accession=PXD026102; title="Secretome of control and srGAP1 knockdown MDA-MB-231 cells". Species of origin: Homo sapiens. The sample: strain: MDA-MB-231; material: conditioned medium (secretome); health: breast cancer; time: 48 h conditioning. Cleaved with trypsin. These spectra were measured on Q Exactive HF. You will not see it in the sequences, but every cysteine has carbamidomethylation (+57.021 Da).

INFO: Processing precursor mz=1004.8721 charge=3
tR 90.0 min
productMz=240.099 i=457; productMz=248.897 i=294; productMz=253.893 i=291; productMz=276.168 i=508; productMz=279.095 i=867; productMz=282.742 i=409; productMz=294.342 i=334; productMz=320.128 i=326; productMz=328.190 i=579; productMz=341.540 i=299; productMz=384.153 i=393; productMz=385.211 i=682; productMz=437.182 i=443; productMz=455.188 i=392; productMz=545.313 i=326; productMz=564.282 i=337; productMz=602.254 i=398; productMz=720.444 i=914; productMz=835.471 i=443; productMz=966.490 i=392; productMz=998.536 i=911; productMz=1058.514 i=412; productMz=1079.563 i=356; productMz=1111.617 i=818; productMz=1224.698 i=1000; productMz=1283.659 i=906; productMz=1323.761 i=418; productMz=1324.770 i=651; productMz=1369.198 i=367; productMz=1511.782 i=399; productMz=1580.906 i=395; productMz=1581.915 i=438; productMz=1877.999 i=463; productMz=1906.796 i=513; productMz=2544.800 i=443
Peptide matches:
1. QQSQFLCLAVQEGSLVLLYDFGAGLKK, probability 90%
Elemental formula: C137H218N34O40S | Intensity explained: 44% | Backbone bonds with an ion: 7 of 26 | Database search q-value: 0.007 | Protein match: Laminin subunit alpha-5 (LAMA5, O15230) | Species: Homo sapiens
Assignments:
| m/z | ion |
|---|---|
| 720.44 | y(7) |
| 835.47 | y(8) +D |
| 998.54 | y(9) +Y |
| 1111.62 | y(10) +L |
| 1224.70 | y(11) +L |
| 1323.76 | y(12) +V |
| 1580.91 | y(15) +GSL |
| 240.10 | b(2)-NH3 |
| 455.19 | b(4)-NH3 |
| 602.25 | b(5)-NH3 |
| 1058.51 | b(9)-H2O |
| 1324.77 | y(12) 13C |
| 1581.92 | y(15) 13C |